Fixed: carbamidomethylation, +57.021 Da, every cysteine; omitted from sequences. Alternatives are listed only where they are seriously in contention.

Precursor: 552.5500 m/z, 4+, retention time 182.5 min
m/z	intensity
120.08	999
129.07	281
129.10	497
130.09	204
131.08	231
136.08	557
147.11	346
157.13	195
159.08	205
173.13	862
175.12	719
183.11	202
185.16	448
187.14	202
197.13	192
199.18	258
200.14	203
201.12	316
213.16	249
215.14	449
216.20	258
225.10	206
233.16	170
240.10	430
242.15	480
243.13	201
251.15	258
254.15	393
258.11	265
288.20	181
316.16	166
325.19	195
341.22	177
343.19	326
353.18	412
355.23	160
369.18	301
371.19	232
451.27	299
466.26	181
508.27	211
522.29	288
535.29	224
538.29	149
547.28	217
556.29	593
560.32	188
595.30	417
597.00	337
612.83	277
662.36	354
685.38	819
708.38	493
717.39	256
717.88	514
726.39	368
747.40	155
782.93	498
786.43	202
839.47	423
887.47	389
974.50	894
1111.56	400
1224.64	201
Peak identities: 175.12: y1, 288.20: y2, 451.27: y3, 685.38: y5, 343.19: y5 2+, 786.43: y6, 887.47: y7, 974.50: y8, 1111.56: y9, 556.29: y9 2+, 371.19: y9 3+, 1224.64: y10, 612.83: y10 2+, 662.36: y11 2+, 726.39: y12 2+, 782.93: y13 2+, 522.29: y13 3+, 839.47: y14 2+, 159.08: b2, 547.28: y9-H2O 2+, 717.39: y12-H2O 2+, 717.88: y12-NH3 2+, 254.15: b3-H2O, 131.08: a2, 173.13: int(SL-CO), 183.11: int(SL-H2O), 185.16: int(VL-CO), 201.12: int(SL), 213.16: int(VL), 215.14: int(LE-CO), 225.10: int(HS), 242.15: int(LQ), 243.13: int(LE), 251.15: int(LH), 341.22: int(LQV), 355.23: int(LLQ), 136.08: immonium Y
Putative peptide: ASLEQ(deam)LLQVLHSTTPHYIR, probability 65%; alternatively ASLEQLLQVLHSTTPHYIR with an M+1 precursor, probability 30%
Protein: Unconventional myosin-XIX (MYO19, Q96H55) | Taxon: Homo sapiens

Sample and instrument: The sample was sourced from Homo sapiens. Conditions of this sample: run type: fraction series; strain: HEK293; material: cells; dose: 250 µg peptide; fraction: 06. Digestion was done with trypsin. The data were collected using HCD fragmentation.